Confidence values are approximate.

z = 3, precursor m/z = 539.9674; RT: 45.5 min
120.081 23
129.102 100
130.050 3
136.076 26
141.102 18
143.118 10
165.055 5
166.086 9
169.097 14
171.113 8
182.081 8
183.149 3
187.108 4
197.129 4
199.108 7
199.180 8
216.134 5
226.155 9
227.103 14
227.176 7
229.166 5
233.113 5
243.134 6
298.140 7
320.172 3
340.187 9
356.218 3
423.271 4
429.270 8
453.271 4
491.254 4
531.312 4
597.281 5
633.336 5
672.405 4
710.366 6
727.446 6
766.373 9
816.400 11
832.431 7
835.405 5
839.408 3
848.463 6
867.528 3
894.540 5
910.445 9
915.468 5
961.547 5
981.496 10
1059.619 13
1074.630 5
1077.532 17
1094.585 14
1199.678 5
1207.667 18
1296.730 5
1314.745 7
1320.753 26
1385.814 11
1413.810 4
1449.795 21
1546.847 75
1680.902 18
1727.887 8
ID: APEIILSKGYNKAVD
Confidence: near certain
Other contenders: none
Modifications: none
Chemical formula: C73H120N18O23
Mass error: +1.9 ppm
Bond coverage: 9 of 14
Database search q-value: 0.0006
Observed mass: 1616.880 Da
Peak assignments:
136.076 → immonium Y
141.102 → a2
169.097 → b2
233.113 → y2
298.140 → b3
340.187 → internal-PEI
356.218 → internal-EII
453.271 → internal-PEII
491.254 → y9^2+
766.373 → y7
981.496 → y9
1094.585 → y10
1207.667 → y11
1296.730 → b12-H2O
1314.745 → b12
1320.753 → y12
1449.795 → y13
1546.847 → y14
Probable second peptide in the scan: VAAEIMQRY/2 at m/z 540.78, with b2 171.113, y1 182.081, y4 597.281, y5 710.366, y6 839.408, y7 910.445

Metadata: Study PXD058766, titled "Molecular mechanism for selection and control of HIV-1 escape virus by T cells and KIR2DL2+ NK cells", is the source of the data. The study covers Homo sapiens and Human immunodeficiency virus 1. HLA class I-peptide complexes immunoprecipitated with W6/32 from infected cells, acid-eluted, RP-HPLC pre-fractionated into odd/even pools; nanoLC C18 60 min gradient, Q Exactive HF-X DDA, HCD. Sample conditions: strain: CD4.221-C*12:02; material: B lymphoblastoid cells; treatment: HIV-1 NL4-3 PolV472A infection; genotype: virus Pol V472A mutant; time: 3 days post infection; extract: HLA class I peptides (W6/32 immunoprecipitation); fraction: even fraction pool. Protease: none.